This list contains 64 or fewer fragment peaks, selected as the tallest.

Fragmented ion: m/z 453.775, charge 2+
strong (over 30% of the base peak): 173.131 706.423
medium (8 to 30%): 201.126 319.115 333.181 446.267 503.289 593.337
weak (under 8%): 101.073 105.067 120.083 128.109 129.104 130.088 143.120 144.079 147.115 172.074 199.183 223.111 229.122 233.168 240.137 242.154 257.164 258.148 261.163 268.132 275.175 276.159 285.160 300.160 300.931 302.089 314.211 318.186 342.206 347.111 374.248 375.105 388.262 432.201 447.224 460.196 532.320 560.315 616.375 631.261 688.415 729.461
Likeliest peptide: SILFLGEK
Est. probability: 99%
Share of listed intensity explained: 76%
Backbone bonds with an ion: 6 of 7
Species: Carnobacterium divergens
Precursor neutral mass: 905.535 Da
Order not shown by the fragments: S1-I2
Matched peaks:
120.08 → imm(F)
129.10 → y1-H2O+
130.09 → y1-NH3+
147.12 → y1+
173.13 → a2+
201.13 → b2+
233.17 → int LF-CO
258.15 → y2-H2O+
261.16 → int LF
276.16 → y2+
300.16 → int LGE
314.21 → b3+
318.19 → int FLG
333.18 → y3+
374.25 → int ILF
446.27 → y4+
593.34 → y5+
688.42 → y6-H2O+
706.42 → y6+

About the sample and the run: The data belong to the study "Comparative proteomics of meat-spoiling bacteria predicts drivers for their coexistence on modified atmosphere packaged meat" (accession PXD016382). Sample details: material: bacterial cells; medium: meat simulation medium; time: exponential growth phase. Protease for the digest: trypsin. Fragmentation was carried out by HCD, with Q Exactive HF-X as the instrument.